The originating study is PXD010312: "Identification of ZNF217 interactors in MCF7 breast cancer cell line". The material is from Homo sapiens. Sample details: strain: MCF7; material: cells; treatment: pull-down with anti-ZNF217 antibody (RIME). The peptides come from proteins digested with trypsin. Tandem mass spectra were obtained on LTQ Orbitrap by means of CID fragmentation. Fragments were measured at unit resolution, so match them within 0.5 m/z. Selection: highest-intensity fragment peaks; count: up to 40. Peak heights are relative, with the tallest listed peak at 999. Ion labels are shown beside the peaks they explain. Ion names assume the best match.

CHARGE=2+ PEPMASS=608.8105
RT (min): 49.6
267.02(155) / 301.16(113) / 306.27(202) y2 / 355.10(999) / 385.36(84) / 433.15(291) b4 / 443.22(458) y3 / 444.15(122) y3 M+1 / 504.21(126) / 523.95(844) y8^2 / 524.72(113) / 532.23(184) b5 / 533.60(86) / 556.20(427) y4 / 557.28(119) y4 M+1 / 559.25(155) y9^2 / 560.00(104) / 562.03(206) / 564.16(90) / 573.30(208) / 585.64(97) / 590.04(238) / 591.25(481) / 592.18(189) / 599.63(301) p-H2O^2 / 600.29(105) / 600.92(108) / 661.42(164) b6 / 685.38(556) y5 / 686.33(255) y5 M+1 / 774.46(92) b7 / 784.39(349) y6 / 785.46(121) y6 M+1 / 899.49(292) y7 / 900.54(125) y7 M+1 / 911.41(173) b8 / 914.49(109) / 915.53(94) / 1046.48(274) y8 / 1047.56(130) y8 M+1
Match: VAFDVEIHMR
Conf.: high, 99%
Modifications: none | Calculated mass: 1215.6070 Da | Matched intensity: 60% | Source protein: Zinc finger protein 217 (ZNF217, O75362) | Observed mass: 1215.606 Da | Order not fixed by the main ion series: M9-R10